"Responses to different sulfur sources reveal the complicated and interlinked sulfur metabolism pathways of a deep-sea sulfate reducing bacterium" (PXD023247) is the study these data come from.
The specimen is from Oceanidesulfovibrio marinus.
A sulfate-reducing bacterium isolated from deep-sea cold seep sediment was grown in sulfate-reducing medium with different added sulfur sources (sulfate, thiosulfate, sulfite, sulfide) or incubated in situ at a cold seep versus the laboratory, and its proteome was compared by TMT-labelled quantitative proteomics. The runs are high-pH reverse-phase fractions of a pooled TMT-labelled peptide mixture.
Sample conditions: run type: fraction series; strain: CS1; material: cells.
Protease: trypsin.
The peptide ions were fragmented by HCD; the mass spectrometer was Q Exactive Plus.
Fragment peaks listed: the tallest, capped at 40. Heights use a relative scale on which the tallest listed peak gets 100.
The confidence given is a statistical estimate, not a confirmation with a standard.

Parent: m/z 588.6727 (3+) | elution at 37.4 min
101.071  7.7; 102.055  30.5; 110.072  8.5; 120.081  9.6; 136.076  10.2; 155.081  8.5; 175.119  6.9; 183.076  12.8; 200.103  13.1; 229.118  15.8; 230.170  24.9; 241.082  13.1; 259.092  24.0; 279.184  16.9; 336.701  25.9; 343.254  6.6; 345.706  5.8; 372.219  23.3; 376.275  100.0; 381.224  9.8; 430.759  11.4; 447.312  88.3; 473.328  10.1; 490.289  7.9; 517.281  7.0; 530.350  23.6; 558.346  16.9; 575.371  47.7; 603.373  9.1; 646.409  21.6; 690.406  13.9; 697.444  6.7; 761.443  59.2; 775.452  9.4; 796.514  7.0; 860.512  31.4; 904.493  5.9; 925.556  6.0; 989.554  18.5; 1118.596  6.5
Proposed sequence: (+229.16)-IM(+15.99)LSAVEEAQAK(+229.16) (secure, 99%)
PTMs: a TMT 6/10/11-plex tag on the N-terminus, oxidation on M2 and a TMT 6/10/11-plex tag on K12; Mass error: +3.3 ppm; Bonds covered: 11 of 11; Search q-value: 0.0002; Measured neutral mass: 1762.996 Da
Fragment matches:
y1: 376.28
y2: 447.31
b5: 761.44
y3: 575.37
b6: 860.51
imm E: 102.06
tag ion: 230.17
int. EE: 259.09
y4: 646.41
b7: 989.55
y3-NH3: 558.35
int. VE: 229.12
b4: 690.41
int. AQ: 200.10
int. EE-H2O: 241.08
y5: 775.45
b3: 603.37
b2: 490.29
imm Q: 101.07
b6-CH4SO: 796.51
b5-CH4SO: 697.44
b1: 343.25
b8: 1118.60
b7-CH4SO: 925.56
y6: 904.49